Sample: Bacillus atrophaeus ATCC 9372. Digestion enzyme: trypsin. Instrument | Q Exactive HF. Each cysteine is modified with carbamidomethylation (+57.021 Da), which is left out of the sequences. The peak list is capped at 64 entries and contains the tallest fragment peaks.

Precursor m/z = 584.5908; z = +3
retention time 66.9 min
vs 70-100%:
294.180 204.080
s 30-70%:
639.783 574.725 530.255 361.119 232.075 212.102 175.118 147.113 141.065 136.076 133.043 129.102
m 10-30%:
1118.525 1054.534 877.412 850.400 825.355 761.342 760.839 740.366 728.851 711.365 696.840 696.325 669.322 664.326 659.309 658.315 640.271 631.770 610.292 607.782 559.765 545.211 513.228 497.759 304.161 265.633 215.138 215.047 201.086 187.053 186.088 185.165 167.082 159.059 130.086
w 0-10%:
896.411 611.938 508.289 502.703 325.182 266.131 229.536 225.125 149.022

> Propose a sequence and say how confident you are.
CAELCGPSHALM(+15.99)DFK
Estimated confidence: high
Close rivals: none close

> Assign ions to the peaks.
204.080 a2 | 294.180 y2 | 129.102 y1-H2O | 133.043 a1 | 232.075 b2 | 361.119 b3 | 147.113 y1 | 639.783 y11²⁺ | 740.366 y6 | 559.765 y10²⁺ | 761.342 y13²⁺ 13C | 130.086 y1-NH3 | 760.839 y13²⁺ | 1118.525 y10 | 696.325 y12²⁺ | 877.412 y7 | 607.782 y11-CH4SO²⁺ | 728.851 y13-CH4SO²⁺ | 669.322 y5 | 664.326 y12-CH4SO²⁺ | 201.086 internal AE | 1054.534 y10-CH4SO

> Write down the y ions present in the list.
y1, y2, y5, y6, y7, y10, y11, y12 and y13.

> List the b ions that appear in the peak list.
b2 and b3.

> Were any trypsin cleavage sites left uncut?
No missed cleavages.